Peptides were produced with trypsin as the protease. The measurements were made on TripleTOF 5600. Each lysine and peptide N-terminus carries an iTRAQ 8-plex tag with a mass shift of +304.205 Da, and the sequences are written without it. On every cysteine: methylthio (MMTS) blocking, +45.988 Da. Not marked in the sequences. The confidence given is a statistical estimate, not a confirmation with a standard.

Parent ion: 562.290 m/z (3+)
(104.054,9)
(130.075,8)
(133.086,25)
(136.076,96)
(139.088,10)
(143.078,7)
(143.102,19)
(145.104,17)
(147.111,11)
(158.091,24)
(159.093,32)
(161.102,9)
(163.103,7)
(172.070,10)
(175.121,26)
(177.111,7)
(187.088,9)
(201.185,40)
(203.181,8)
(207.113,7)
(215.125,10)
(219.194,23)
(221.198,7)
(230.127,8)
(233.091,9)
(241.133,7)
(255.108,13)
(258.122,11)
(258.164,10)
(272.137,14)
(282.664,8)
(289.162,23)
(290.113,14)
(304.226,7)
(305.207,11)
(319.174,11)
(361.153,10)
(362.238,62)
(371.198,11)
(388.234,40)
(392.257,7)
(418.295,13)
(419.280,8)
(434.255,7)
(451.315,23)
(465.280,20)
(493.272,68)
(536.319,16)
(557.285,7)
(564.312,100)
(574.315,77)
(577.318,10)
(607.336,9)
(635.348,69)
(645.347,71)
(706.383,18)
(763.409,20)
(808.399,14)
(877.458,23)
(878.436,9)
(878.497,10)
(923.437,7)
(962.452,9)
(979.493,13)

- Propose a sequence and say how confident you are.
  1. GMAAAGNYAWVNR (very strong)

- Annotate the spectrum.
  104.054  imm. M
136.076  imm. Y
158.091  y1-NH3
159.093  imm. W
172.070  int GN
175.121  y1
258.122  int AW
272.137  y2-NH3
289.162  y2
362.238  b1
371.198  y3-NH3
388.234  y3
465.280  a2
493.272  b2
536.319  a3
557.285  y4-NH3
564.312  b3
574.315  y4
635.348  b4
645.347  y5
706.383  b5
763.409  b6
808.399  y6
877.458  b7
962.452  y8-NH3
979.493  y8

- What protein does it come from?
  RNA-splicing ligase RtcB homolog (RTCB, Q9Y3I0), residues 309 to 321.